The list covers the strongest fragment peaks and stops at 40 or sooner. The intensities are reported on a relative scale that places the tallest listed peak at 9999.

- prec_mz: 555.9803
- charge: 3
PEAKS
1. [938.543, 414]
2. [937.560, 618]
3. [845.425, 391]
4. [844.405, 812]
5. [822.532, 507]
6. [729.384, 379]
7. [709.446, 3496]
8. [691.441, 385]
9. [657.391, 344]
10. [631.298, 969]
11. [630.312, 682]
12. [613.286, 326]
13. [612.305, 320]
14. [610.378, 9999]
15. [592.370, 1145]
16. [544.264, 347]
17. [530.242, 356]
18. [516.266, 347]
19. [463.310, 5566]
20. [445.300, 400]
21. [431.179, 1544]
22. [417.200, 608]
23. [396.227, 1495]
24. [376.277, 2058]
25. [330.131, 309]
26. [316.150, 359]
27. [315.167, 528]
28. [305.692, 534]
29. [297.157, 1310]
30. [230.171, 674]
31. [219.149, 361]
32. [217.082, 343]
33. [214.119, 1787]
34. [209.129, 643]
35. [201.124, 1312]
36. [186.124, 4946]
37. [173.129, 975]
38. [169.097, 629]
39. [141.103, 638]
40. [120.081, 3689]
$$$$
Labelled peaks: 120.08 imm. F | 173.13 internal VT-CO | 186.12 a2 | 201.12 internal VT | 214.12 b2 | 217.08 internal TD | 230.17 intact tag | 297.16 b3-H2O | 305.69 y3²⁺ | 315.17 b3 | 316.15 internal VTD | 330.13 internal DVD | 376.28 y1 | 396.23 b4-H2O | 417.20 internal TVTD | 431.18 internal TDVD | 445.30 y2-H2O | 463.31 y2 | 592.37 y3-H2O | 610.38 y3 | 612.31 b6-H2O | 613.29 b6-NH3 | 630.31 b6 | 691.44 y4-H2O | 709.45 y4 | 729.38 b7 | 822.53 y5 | 844.41 b8 | 937.56 y6
Peptide matches:
1. NVTVTDVDIVFSK[+229.1629], probability 0.99
PTMs: a TMT 6/10/11-plex tag on K13
Explained intensity: 90%
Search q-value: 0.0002
From protein: Tubulin polymerization-promoting protein (Tppp, Q7TQD2)
Protein's organism: Mus musculus
Neutral mass: 1664.919 Da
Residues whose order the peaks leave open: N1-V2, V4-D6

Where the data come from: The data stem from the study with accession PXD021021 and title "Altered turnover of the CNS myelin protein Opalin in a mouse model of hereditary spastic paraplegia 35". The sample originates from Mus musculus. Sample conditions: material: brain myelin; mixed conditions: wild type and FA2H knockout at 6, 13 and 17 months. Proteolytic enzyme: trypsin. Acquired on LTQ Orbitrap Velos. The software merged each recognised isotope cluster into one peak at charge 1.